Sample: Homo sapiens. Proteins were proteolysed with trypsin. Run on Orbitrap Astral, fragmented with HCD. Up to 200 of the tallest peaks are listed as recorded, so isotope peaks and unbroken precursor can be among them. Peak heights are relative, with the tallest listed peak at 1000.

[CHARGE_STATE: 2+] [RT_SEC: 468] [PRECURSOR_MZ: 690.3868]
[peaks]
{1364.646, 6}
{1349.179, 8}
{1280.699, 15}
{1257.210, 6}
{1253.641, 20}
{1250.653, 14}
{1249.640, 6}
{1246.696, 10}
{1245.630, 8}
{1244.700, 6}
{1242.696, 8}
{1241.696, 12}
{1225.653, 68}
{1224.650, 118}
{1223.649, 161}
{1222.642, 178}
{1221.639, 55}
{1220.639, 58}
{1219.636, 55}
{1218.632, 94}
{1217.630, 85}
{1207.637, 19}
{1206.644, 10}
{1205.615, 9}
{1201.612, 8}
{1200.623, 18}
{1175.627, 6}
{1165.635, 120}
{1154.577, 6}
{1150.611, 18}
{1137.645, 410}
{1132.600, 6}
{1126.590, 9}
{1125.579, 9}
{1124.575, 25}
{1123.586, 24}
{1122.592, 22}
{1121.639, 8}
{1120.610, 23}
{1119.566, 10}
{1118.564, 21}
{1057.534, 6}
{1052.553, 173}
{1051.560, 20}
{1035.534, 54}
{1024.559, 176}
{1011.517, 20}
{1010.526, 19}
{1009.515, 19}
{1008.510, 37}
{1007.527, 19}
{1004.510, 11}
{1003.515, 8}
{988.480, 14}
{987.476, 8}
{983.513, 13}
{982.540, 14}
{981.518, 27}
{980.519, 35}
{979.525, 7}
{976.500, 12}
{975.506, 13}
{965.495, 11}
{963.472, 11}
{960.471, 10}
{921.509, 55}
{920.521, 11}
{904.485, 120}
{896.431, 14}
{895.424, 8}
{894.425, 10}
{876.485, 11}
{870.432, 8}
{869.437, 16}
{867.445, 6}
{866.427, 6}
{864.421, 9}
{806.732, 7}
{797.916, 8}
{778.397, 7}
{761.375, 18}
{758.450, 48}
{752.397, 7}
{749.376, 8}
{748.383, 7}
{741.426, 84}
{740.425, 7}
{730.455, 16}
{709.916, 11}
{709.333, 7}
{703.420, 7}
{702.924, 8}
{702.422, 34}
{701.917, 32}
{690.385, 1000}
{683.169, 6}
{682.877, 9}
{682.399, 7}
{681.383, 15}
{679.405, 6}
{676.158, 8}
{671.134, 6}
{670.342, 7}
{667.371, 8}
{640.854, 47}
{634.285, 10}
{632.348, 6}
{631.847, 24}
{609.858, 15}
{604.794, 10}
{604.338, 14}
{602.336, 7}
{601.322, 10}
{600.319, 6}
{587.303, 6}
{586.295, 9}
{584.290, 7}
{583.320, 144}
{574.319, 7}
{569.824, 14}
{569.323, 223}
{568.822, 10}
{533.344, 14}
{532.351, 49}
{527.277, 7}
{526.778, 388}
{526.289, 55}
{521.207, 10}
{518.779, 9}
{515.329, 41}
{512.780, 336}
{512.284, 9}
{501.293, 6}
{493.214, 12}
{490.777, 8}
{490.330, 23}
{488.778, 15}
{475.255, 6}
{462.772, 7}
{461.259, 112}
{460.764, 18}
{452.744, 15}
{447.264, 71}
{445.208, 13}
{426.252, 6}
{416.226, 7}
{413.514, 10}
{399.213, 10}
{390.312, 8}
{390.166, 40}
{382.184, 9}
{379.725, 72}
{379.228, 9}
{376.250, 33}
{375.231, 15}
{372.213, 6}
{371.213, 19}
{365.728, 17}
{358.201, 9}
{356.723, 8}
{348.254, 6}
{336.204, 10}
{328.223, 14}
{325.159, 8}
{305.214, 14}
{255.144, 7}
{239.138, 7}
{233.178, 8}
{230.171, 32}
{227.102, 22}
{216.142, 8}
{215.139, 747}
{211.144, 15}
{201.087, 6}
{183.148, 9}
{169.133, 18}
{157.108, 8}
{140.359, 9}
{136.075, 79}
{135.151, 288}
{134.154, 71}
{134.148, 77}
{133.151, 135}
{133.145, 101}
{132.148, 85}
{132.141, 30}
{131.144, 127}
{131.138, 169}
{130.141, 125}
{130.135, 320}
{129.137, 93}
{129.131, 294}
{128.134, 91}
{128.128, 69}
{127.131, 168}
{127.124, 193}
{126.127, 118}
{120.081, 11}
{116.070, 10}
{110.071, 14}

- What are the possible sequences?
  (tmtpro)-ARPEYMLPV, probability 99%

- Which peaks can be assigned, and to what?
  126.127 -> reporter; 127.124 -> reporter; 127.131 -> reporter; 128.128 -> reporter; 128.134 -> reporter; 129.131 -> reporter; 129.137 -> reporter; 130.135 -> reporter; 130.141 -> reporter; 131.138 -> reporter; 131.144 -> reporter; 132.141 -> reporter; 132.148 -> reporter; 133.145 -> reporter; 133.151 -> reporter; 134.148 -> reporter; 134.154 -> reporter; 135.151 -> reporter; 136.075 -> immonium Y; 183.148 -> internal LP-CO; 211.144 -> internal LP; 215.139 -> y2; 216.142 -> y2 13C; 227.102 -> internal PE; 305.214 -> tag ion; 328.223 -> y3; 348.254 -> a1; 371.213 -> b4-NH3 2+; 376.250 -> b1; 379.725 -> b4 2+; 390.166 -> internal PEY; 452.744 -> b5-NH3 2+; 461.259 -> b5 2+; 515.329 -> b2-NH3; 521.207 -> internal PEYM; 526.778 -> b6 2+; 527.277 -> b6 2+ 13C; 532.351 -> b2; 574.319 -> b7-H2O 2+; 583.320 -> b7 2+; 631.847 -> b8 2+; 632.348 -> b8 2+ 13C; 634.285 -> internal PEYML; 681.383 -> p-H2O 2+; 690.385 -> p 2+; 730.455 -> a4; 741.426 -> b4-NH3; 758.450 -> b4; 904.485 -> b5-NH3; 921.509 -> b5; 1024.559 -> a6; 1035.534 -> b6-NH3; 1052.553 -> b6; 1137.645 -> a7; 1165.635 -> b7